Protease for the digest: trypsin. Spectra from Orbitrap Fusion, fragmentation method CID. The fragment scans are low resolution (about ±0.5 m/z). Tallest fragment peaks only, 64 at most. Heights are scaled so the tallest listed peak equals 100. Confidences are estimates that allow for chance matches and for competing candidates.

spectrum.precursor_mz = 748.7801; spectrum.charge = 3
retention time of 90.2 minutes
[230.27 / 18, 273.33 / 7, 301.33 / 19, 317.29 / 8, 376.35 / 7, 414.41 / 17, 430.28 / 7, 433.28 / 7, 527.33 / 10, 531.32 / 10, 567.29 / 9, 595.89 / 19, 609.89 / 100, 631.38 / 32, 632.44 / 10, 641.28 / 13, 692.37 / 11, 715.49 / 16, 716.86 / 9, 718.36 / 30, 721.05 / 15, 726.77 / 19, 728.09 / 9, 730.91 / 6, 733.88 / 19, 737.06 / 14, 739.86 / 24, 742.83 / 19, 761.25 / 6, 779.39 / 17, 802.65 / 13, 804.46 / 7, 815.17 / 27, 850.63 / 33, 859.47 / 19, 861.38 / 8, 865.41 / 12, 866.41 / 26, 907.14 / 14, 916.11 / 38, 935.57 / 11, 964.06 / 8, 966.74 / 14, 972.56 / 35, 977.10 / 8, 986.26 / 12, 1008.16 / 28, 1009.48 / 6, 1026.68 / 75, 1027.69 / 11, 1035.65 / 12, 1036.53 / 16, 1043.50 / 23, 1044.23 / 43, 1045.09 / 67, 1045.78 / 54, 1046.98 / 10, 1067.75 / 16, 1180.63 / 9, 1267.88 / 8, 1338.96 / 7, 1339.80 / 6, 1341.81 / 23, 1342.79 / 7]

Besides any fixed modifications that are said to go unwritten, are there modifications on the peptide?
Yes. Reportable: a TMT 6/10/11-plex tag on the N-terminus and a TMT 6/10/11-plex tag on K7.

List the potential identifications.
(+229.16)-AIINYGK(+229.16)PNAQALGTVR
Confidence: confident, 99%

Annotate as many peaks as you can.
b1	301.33
b2	414.41
b3 or y5-H2O	527.33
b7++	609.89
y11++	692.37
b9++	715.49
y12++	721.05
y13++	802.65
b5	804.46
b11++	815.17
b12++	850.63
y14++	859.47
b6	861.38
b13++ or y15-H2O++	907.14
y15++	916.11
b14++	935.57
y16++	972.56
b15-H2O++	977.10
b15++	986.26
y10	1026.68
y10 13C	1027.69
b16++	1035.65

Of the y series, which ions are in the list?
y10, y11, y12, y13, y14, y15 and y16.

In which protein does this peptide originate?
Carbamate kinase (PAPYR_6208, A0ABQ8UFR7), residues 245 to 261.

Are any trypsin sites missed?
No.

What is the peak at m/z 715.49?
m/z 715.49: b9++, the first 9 residues (AIINYGKPN), charge 2+.